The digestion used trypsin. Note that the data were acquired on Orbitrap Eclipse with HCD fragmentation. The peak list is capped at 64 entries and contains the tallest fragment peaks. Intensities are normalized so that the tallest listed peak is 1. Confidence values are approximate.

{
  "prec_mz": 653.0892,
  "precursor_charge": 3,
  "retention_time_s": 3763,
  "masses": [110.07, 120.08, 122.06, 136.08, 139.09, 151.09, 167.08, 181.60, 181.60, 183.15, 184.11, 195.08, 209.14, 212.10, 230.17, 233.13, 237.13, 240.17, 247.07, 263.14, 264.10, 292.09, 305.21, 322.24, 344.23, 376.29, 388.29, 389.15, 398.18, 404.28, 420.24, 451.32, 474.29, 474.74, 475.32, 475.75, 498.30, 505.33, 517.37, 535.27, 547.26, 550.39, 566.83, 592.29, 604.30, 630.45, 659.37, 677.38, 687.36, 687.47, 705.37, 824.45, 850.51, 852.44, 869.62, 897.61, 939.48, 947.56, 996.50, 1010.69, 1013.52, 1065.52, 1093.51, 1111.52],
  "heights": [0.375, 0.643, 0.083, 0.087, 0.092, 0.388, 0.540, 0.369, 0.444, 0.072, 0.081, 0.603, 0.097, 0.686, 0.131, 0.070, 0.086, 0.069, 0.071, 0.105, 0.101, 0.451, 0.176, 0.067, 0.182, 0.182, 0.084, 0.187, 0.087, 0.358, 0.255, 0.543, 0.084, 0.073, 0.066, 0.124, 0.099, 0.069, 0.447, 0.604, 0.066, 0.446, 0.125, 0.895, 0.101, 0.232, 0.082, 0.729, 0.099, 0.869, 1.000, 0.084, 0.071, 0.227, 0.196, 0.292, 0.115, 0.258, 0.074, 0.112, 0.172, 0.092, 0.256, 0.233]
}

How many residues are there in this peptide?
Length: 12 residues.

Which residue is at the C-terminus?
Lysine, i.e. K.

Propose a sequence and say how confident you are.
(+304.21)-VLLGPLLPYHVK(+304.21) 0.99

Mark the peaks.
b4 at 687.47, y1 at 451.32, b2 at 517.37, y2 at 550.39, Imm-H at 110.07, b1 at 404.28, b6 at 897.61, y5 at 947.56, b3 at 630.45, a6 at 869.62, y3++ at 344.23, a1 at 376.29, whole tag at 305.21, b7 at 1010.69, Imm-Y at 136.08, internal PYH at 398.18, y5++ at 474.29, y4 at 850.51

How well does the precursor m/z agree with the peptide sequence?
The error is +1.9 ppm, given a calculated m/z of 653.0880.

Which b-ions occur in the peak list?
b1, b2, b3, b4, b6 and b7.

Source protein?
HAUS augmin-like complex subunit 5 (Haus5, Q9D786), residues 457 to 468.